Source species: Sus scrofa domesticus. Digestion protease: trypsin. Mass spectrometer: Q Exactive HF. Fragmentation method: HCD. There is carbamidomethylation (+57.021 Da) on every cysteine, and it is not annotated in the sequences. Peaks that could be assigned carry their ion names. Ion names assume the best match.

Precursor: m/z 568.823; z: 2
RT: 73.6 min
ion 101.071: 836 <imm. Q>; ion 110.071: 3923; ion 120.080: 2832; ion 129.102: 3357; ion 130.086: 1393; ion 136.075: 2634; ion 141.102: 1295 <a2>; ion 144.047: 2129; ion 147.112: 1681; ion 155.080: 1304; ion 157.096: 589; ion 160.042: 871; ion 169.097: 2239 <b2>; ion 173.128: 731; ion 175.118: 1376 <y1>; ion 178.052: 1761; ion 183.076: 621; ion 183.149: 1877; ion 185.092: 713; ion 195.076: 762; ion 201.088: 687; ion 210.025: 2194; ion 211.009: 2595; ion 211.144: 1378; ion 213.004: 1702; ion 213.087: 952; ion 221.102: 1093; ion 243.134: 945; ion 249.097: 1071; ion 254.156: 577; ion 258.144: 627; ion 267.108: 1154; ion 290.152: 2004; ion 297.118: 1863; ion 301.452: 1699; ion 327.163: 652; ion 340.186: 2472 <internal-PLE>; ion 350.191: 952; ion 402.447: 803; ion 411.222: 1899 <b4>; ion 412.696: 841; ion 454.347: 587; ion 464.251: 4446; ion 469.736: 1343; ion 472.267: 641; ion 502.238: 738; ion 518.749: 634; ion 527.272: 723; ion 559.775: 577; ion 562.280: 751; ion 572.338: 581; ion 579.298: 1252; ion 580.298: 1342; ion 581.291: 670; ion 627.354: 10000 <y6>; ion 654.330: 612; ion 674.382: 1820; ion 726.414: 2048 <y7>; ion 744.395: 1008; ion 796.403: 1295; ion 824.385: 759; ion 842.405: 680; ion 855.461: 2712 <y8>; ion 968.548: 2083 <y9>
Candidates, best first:
1. APLEVPQAVGR (0.99)
Molecular formula: C50H85N15O15 | Calculated mass: 1135.6350 Da | Share of listed intensity explained: 27% | Protein: Laminin G domain-containing protein (CSPG4, A0A8D1YA48) | Protein positions: 1980-1990 | Protein's organism: Sus scrofa | Neutral mass: 1135.631 Da